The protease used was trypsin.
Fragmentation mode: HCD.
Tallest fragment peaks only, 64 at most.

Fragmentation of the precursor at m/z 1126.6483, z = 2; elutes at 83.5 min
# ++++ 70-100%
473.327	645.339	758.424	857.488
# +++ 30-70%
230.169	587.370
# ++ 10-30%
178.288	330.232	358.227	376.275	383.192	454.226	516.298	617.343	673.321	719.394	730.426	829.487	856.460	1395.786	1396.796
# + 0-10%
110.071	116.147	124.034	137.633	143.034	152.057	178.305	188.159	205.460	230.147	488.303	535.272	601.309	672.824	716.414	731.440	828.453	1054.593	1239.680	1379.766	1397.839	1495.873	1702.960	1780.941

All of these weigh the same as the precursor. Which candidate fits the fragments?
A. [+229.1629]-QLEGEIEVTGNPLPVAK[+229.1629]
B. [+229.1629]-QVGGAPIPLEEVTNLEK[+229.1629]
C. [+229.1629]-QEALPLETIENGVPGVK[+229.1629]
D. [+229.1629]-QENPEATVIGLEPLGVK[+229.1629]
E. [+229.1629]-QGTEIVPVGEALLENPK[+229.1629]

[+229.1629]-QGTEIVPVGEALLENPK[+229.1629], candidate E. The counts of b and y ions that match are 2 for A, 2 for B, 2 for C, 3 for D and 12 for E.

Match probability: 0.99
Labelled peaks: cleaved tag (230.169); a(1)+ (330.232); b(1)+ (358.227); y(1)+ (376.275); internal PVGE (383.192); internal LENP (454.226); y(2)+ (473.327); a(3)+ (488.303); b(3)+ (516.298); y(3)+ (587.370); a(4)+ (617.343); b(4)+ (645.339); y(4)+ (716.414); a(5)+ (730.426); b(5)+ (758.424); y(5)+ (829.487); b(6)+ (857.488); b(10)+ (1239.680); y(11)+ (1395.786); y(11)+ isotope (1396.796)